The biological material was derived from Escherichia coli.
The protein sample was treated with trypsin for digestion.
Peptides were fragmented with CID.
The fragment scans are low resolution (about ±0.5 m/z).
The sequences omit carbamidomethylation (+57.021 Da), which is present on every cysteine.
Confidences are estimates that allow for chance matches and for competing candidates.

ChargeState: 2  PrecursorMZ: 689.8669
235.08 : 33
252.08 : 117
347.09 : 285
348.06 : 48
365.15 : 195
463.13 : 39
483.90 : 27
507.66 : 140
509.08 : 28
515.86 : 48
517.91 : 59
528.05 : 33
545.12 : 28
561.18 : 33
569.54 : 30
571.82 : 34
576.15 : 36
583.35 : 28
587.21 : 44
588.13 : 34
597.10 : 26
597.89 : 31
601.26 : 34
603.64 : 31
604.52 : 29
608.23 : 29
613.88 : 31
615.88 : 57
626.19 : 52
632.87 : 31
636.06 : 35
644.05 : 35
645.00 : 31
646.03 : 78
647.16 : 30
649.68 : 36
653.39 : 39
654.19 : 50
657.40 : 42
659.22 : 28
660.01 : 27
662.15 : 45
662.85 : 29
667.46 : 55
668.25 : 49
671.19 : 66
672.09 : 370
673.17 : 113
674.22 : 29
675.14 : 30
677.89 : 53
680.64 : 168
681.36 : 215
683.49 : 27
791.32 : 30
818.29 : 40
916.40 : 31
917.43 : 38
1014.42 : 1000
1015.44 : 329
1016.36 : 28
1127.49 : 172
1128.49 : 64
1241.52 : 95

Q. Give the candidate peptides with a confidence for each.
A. HNIPVELIQCR
Estimated confidence: near certain, 99%

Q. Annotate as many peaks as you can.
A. b2-NH3 = 235.08 | b2 = 252.08 | b3-H2O = 347.09 | b3 = 365.15 | y3 = 463.13 | y8++ = 507.66 | b5 = 561.18 | y4 = 576.15 | prec-H2O++ = 680.64 | y6 = 818.29 | b8 = 916.40 | y7 = 917.43 | y8 = 1014.42 | y8 iso1 = 1015.44 | y9 = 1127.49 | y9 iso1 = 1128.49 | y10 = 1241.52

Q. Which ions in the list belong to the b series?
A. b2, b3, b5 and b8.

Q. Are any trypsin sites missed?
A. None present.

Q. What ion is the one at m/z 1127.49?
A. The ion observed at m/z 1127.49 is y9. It represents the last 9 residues (IPVELIQCR), charge 1+.